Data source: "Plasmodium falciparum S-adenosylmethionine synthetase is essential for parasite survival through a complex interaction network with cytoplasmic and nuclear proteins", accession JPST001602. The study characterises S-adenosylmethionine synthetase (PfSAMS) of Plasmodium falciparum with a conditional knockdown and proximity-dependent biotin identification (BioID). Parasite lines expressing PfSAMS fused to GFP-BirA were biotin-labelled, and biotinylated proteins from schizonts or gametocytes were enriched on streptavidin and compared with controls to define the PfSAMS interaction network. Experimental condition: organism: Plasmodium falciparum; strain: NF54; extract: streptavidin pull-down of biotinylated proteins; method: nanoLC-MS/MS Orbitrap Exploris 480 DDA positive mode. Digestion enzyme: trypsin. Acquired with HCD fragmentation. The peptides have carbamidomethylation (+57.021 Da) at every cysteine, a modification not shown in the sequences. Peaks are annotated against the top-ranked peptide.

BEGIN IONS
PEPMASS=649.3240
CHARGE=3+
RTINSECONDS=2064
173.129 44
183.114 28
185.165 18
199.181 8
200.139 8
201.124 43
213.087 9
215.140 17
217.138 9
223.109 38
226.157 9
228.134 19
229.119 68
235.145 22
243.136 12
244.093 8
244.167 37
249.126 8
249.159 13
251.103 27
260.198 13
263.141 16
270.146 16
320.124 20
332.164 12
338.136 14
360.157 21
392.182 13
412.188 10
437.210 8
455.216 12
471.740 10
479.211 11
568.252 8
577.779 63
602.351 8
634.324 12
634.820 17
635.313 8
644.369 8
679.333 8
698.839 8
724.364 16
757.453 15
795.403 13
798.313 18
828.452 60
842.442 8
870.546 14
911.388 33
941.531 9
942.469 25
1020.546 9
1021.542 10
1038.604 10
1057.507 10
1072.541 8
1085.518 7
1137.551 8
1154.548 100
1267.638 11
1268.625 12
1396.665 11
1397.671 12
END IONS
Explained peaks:
y2: 244.167
y6: 724.364
y7: 795.403
y8: 942.469
y8++: 471.740
y9: 1057.507
y10: 1154.548
y10++: 577.779
y11: 1267.638
y11++: 634.324
y12: 1396.665
y12++: 698.839
b2: 201.124
b6: 679.333
y2-H2O: 226.157
b2-H2O: 183.114
b3-H2O: 270.146
a2: 173.129
internal SSY-H2O: 320.124
internal SSY: 338.136
internal PDF: 360.157
internal YVE: 392.182
internal ELPD: 455.216
internal SYVE: 479.211
internal PDFAH: 568.252
y11++ 13C: 634.820
y12 13C: 1397.671
Ranking:
1. ISSYVELPDFAHDDLPK (very high)
PTMs: none
Precursor error: +1.7 ppm
Share of listed intensity explained: 50%
Backbone bonds with an ion: 9 of 16
Precursor neutral mass: 1944.950 Da
Residues the ladder does not order: I1-S2, S3-V5, H12-L15, P16-K17